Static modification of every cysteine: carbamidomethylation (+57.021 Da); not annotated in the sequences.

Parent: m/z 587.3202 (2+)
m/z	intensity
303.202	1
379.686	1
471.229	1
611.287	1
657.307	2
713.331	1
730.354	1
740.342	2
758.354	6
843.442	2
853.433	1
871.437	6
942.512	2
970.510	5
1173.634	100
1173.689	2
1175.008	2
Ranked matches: {"RGEGAWTLVGK": "almost certain"}
Chemical formula: C52H84N16O15; Mass error: -3.7 ppm; Share of listed intensity explained: 95%; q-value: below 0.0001; Protein match: Hyalurononglucosaminidase (Amuc_0052, B2ULA9)
Matched peaks:
1173.63 → precursor
758.35 → b7
871.44 → b8
970.51 → b9
740.34 → b7-H2O
843.44 → a8
942.51 → a9
657.31 → b6
853.43 → b8-H2O
379.69 → b7^2
303.20 → y3
471.23 → b5

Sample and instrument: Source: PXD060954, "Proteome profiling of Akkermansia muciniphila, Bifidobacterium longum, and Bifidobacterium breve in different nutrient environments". In terms of species, the sample is from Akkermansia muciniphila ATCC BAA-835. Conditions of this sample: strain: ATCC BAA-835; treatment: monoculture; medium: BHI base medium; material: cell pellet; time: 24 h. Digested with trypsin. Mass spectrometer: timsTOF Pro.